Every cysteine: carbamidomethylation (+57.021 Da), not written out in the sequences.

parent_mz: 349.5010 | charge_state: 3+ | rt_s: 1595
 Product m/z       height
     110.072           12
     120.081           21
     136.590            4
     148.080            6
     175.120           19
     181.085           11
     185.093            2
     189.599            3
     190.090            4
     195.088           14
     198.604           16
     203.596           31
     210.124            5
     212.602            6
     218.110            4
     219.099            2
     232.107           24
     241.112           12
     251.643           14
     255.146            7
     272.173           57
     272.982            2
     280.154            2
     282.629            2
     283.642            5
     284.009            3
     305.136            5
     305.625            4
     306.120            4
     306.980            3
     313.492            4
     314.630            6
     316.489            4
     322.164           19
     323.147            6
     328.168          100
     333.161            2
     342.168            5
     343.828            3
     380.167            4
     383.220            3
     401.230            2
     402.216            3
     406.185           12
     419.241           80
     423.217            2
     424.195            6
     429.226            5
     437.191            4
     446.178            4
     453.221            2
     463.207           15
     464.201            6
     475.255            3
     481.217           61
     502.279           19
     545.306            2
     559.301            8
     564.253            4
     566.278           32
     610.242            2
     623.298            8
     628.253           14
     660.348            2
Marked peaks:
110.072	Imm-H
120.081	Imm-F
136.590	y(2)^2+
175.120	y(1)
195.088	b(2)
203.596	b(4)-H2O^2+
210.124	y(3)^2+
212.602	b(4)^2+
232.107	b(5)-H2O^2+
241.112	b(5)^2+
251.643	y(4)-CH4SO^2+
255.146	y(2)-NH3
272.173	y(2)
283.642	y(4)^2+
305.136	b(3)-H2O
305.625	b(6)-H2O^2+
306.120	b(3)-NH3
314.630	b(6)^2+
323.147	b(3)
328.168	precursor-CH4SO^3+
343.828	precursor-NH3^3+
401.230	y(3)-H2O
402.216	y(3)-NH3
406.185	b(4)-H2O
419.241	y(3)
424.195	b(4)
453.221	a(5)
463.207	b(5)-H2O
481.217	b(5)
502.279	y(4)-CH4SO
559.301	y(5)-CH4SO
564.253	b(6)-CH4SO
566.278	y(4)
610.242	b(6)-H2O
623.298	y(5)
628.253	b(6)
660.348	y(6)-CH4SO
Likeliest peptide: HGQTGM[Oxidation]FPR (99%)
PTMs: oxidation on M6; Chemical formula: C44H67N15O13S; Calculated mass: 1045.4763 Da; Mass error: +4.6 ppm; Protein match: Growth factor receptor-bound protein 2 (GRB2, P62993); Species: Homo sapiens; Observed mass: 1045.481 Da

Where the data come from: The sample was obtained from Homo sapiens. Spectra were acquired by HCD fragmentation.